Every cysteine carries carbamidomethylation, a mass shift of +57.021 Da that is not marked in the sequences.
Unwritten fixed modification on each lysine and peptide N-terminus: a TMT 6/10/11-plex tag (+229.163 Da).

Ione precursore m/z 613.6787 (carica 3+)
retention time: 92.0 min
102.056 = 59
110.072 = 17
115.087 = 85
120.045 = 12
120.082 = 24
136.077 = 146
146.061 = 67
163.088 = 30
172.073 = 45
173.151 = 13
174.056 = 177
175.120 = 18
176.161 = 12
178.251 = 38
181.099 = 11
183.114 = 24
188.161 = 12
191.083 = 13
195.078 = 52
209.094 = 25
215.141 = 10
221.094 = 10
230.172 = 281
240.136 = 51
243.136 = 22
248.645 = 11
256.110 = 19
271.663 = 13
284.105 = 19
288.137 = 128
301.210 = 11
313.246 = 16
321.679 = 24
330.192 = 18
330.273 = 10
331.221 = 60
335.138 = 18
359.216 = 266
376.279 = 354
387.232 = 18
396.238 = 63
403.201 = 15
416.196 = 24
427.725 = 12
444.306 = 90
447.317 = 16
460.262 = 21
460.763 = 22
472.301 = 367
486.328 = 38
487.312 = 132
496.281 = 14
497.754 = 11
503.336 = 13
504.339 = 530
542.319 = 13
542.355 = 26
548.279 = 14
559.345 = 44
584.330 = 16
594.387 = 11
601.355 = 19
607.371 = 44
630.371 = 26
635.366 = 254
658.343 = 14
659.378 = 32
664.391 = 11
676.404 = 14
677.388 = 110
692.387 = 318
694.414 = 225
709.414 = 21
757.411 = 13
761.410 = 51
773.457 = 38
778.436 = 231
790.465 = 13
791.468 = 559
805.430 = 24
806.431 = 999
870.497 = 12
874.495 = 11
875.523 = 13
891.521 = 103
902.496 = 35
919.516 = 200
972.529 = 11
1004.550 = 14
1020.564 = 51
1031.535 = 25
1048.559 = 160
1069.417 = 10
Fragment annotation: y1 at 376.279, y2 at 504.339, y3 at 694.414, y4 at 791.468, y4++ at 396.238, y5++ at 460.763, b1 at 359.216, b2 at 472.301, b3 at 635.366, b4 at 692.387, b5 at 806.431, b6 at 919.516, b7 at 1048.559, y2-H2O at 486.328, y2-NH3 at 487.312, y3-H2O at 676.404, y3-NH3 at 677.388, y4-H2O at 773.457, b6-NH3 at 902.496, b7-NH3 at 1031.535, a1 at 331.221, a2 at 444.306, a3 at 607.371, a4 at 664.391, a5 at 778.436, a6 at 891.521, a7 at 1020.564, internal GN at 172.073, internal LE-CO at 215.141, internal YG at 221.094, internal LE at 243.136, internal PW(+3.99) at 288.137, internal YGN at 335.138, internal PW(+3.99)Q at 416.196, imm E at 102.056, imm Y at 136.077, tag ion at 230.172
Peptide matches:
1. EIYGNLEPW(+3.99)QK	0.90
Mods: oxidation to kynurenine on W9 | Theoretical neutral mass: 1837.9980 Da | Mass error: +8.8 ppm | Bonds covered: 10 of 10 | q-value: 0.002 | From protein: Acetyl-coenzyme A carboxylase carboxyl transferase subunit alpha (accA, B8FTK8) | Organism: Desulfitobacterium hafniense | Observed mass: 1838.014 Da | Stretches of unproven order: none

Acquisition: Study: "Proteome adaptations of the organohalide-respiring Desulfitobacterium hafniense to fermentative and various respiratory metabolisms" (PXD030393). The sample under study is from Desulfitobacterium hafniense DCB-2. Recorded for this sample: strain: DCB-2; material: cells; extract: OFF-Gel peptide fraction; fraction: 02. The proteins had been digested by trypsin. Instrument: Orbitrap Fusion Lumos; fragmentation: HCD.